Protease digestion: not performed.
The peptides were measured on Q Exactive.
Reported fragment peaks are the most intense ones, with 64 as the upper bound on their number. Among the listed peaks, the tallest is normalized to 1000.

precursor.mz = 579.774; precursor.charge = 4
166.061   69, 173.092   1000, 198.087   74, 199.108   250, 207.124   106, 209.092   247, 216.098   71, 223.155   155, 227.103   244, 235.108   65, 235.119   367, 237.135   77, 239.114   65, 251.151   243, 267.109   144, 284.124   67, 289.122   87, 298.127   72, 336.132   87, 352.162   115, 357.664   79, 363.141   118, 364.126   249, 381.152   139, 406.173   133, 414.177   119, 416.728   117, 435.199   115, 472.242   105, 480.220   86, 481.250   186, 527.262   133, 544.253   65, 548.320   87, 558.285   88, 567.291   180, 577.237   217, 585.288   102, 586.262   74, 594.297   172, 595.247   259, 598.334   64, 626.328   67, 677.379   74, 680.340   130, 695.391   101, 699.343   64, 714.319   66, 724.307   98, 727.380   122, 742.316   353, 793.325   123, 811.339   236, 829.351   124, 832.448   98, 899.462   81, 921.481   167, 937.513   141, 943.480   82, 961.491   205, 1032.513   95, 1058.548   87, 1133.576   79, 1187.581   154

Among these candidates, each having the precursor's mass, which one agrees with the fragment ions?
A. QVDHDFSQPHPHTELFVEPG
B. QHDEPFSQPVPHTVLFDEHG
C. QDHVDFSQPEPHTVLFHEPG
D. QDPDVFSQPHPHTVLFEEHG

Choose C, QDHVDFSQPEPHTVLFHEPG. Matched fragment ions of the b and y series: 7 for A, 1 for B, 13 for C and 0 for D.

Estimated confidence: confident, 99%
Assignments: 173.09 -> y2, 199.11 -> internal PE-CO, 207.12 -> internal PH-CO, 209.09 -> internal PE-H2O, 216.10 -> a2, 227.10 -> internal PE, 235.11 -> internal FS, 235.12 -> internal PH, 237.14 -> internal HV, 239.11 -> internal HT, 267.11 -> internal HE, 284.12 -> y3-H2O, 289.12 -> b5-H2O 2+, 298.13 -> b5 2+, 352.16 -> internal DHV, 363.14 -> b3-H2O, 364.13 -> b3-NH3, 381.15 -> b3, 406.17 -> b7-H2O 2+, 414.18 -> internal FHE, 480.22 -> b4, 527.26 -> internal LFHE, 548.32 -> internal PHTVL, 558.29 -> y10-H2O 2+, 567.29 -> y10 2+, 577.24 -> b5-H2O, 586.26 -> y5, 595.25 -> b5, 680.34 -> y12 2+, 695.39 -> internal PHTVLF, 699.34 -> y6, 714.32 -> a6, 724.31 -> b6-H2O, 742.32 -> b6, 811.34 -> b7-H2O, 829.35 -> b7, 899.46 -> y8, 1133.58 -> y10